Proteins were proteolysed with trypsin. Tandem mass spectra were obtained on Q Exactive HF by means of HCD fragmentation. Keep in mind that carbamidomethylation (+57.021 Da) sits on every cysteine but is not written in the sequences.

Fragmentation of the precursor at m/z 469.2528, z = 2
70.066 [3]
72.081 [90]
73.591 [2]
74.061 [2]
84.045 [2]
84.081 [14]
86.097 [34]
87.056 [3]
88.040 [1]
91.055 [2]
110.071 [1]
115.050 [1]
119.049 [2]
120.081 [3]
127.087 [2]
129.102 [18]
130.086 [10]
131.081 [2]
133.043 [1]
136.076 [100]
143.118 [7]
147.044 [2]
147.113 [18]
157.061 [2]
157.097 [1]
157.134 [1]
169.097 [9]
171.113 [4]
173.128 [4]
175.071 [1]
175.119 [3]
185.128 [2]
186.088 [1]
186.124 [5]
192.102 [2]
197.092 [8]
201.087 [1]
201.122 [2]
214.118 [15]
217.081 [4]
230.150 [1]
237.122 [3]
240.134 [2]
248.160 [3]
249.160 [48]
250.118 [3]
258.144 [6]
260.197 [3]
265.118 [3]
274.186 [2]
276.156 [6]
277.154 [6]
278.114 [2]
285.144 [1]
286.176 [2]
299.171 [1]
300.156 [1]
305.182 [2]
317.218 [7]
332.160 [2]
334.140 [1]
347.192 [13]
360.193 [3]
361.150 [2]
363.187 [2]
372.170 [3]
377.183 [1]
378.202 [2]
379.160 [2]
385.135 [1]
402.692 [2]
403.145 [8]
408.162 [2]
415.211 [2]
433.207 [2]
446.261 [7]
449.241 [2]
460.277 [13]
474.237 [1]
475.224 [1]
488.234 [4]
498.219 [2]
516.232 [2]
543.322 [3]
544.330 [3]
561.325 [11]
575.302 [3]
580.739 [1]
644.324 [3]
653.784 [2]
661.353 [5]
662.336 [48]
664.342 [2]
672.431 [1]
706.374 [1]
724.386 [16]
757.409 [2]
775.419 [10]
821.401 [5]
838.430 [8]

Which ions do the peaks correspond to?
147.113: y1, 276.156: y2, 347.192: y3, 460.277: y4, 561.325: y5, 724.386: y6, 838.430: y7, 214.118: b2, 377.183: b3, 129.102: y1-H2O, 130.086: y1-NH3, 258.144: y2-H2O, 706.374: y6-H2O, 821.401: y7-NH3, 197.092: b2-NH3, 186.124: a2, 157.134: internal-LA-CO, 185.128: internal-LA, 201.087: internal-AE, 237.122: internal-YT-CO, 250.118: internal-NY-CO, 265.118: internal-YT, 278.114: internal-NY, 286.176: internal-TLA, 360.193: internal-YTL-H2O, 361.150: internal-NYT-H2O, 378.202: internal-YTL, 379.160: internal-NYT, 449.241: internal-YTLA, 72.081: imm(V), 74.061: imm(T), 84.045: imm(E-H2O), 84.081: imm(K-NH3), 86.097: imm(L/I), 87.056: imm(N), 136.076: imm(Y)

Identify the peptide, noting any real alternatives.
VNYTLAEK
Posterior probability: 0.99
Alternatives: n/a

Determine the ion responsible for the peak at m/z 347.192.
That peak, m/z 347.192, is y3: the last 3 residues (AEK), charge 1+.